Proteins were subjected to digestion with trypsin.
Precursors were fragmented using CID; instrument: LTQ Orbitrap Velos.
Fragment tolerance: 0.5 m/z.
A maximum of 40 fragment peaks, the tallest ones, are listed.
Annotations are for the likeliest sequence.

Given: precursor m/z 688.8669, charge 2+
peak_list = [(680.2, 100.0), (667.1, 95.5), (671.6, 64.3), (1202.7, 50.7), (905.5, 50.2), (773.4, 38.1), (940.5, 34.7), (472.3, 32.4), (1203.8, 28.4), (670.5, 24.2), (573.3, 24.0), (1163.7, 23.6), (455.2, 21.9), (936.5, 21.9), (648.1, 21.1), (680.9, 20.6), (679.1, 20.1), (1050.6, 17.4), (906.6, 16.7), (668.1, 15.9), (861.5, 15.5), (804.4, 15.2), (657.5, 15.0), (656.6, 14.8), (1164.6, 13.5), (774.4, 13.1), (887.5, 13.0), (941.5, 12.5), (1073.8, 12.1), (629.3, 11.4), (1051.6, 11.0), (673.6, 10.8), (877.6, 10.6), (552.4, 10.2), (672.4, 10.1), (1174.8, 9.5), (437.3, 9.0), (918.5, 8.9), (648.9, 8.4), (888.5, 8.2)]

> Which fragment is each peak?
y4	472.3
y5	573.3
y7	773.4
y8	936.5
y9	1050.6
y10	1163.7
b7	804.4
b8	905.5
b11	1202.7
y4-NH3	455.2
y8-H2O	918.5
b8-H2O	887.5
a8	877.6
p-H2O²⁺	680.2
y7 iso1	774.4
b8 iso1	906.6
y9 iso1	1051.6
y10 iso1	1164.6
b11 iso1	1203.8

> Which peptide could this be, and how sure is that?
GRLNYSLTPAER
Posterior probability: 99%
Next best: none found

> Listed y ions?
y4, y5, y7, y8, y9 and y10.

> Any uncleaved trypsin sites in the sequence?
1 skipped, after R2.

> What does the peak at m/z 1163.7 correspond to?
m/z 1163.7 is assigned as y10, that is, the last 10 residues (LNYSLTPAER), charge 1+.

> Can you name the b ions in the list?
b7, b8 and b11.